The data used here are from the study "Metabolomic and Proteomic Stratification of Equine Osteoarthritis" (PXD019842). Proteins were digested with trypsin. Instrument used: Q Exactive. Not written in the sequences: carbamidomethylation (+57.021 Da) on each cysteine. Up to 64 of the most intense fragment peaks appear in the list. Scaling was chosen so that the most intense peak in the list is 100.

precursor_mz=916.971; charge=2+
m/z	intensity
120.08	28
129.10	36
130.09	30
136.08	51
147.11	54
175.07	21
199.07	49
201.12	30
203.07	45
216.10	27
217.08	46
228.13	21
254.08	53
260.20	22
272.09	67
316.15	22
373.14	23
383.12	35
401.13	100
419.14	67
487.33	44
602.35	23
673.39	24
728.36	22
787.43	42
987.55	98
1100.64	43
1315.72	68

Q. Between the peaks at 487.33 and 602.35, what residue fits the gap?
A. Gap: 115.02 | Match: aspartate (D) | Residue mass: 115.03

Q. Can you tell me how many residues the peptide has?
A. Length: 17 residues.

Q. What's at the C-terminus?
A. K = lysine.

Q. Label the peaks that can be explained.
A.
y1 +K: 147.11
y2 +L: 260.20
y4 +NL: 487.33
y5 +D: 602.35
y6 +A: 673.39
y7 +N: 787.43
y9 +SL: 987.55
y10 +L: 1100.64
y12 +SQ: 1315.72
b2 +DS: 203.07
b4 +SE: 419.14
y1-H2O: 129.10
y1-NH3: 130.09
b3-H2O: 272.09
b4-H2O: 401.13
a2: 175.07
internal-SE-H2O: 199.07
internal-LS: 201.12
internal-SQ: 216.10
internal-SE: 217.08
internal-LN: 228.13
internal-SEV: 316.15

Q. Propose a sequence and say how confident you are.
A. DSSEVSQLSLNADNLLK, firm, 99%

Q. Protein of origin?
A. non-specific serine/threonine protein kinase (STK10, F6YHJ7), residues 558 to 574.

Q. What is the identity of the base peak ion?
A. The ion at m/z 401.13 is b4-H2O, corresponding to the first 4 residues (DSSE), charge 1+ after loss of water.